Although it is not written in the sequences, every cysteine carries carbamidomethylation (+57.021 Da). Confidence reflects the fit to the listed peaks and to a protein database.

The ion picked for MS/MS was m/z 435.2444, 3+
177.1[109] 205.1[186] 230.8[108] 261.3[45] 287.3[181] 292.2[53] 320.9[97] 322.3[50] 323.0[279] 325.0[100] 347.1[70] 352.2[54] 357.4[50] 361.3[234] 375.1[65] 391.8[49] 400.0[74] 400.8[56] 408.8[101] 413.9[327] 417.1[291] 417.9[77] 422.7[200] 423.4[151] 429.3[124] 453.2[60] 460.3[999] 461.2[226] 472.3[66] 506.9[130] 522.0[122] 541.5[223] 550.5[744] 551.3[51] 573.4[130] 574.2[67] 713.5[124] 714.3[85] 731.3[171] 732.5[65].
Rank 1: GFSPKDVLVRW (very high, 99%)
Mass error: +2.2 ppm
Explained intensity: 67%
Bonds covered: 4 of 10
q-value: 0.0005
Specificity: one end was not made by the enzyme
Stretches of unproven order: G1-S3, P4-V7, R10-W11
Matched peaks:
a2	177.1
y1 or b2	205.1
y3^2+	230.8
y4^2+	287.3
b3	292.2
y2	361.3
b8-H2O^2+	413.9
b8^2+	422.7
precursor-H2O^3+	429.3
y3	460.3
y3 iso1	461.2
b9^2+	472.3
y8^2+	506.9
b10-H2O^2+ or y9-H2O^2+	541.5
y9^2+ or b10^2+	550.5
y4	573.4
b7	731.3
b7 iso1	732.5

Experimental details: The material is from Homo sapiens. The sample: method: Orbitrap Fusion Lumos, chymotrypsin digest, CID. Digest: chymotrypsin. Fragmented by CID. Fragment masses are of low resolution, good to about 0.5 m/z.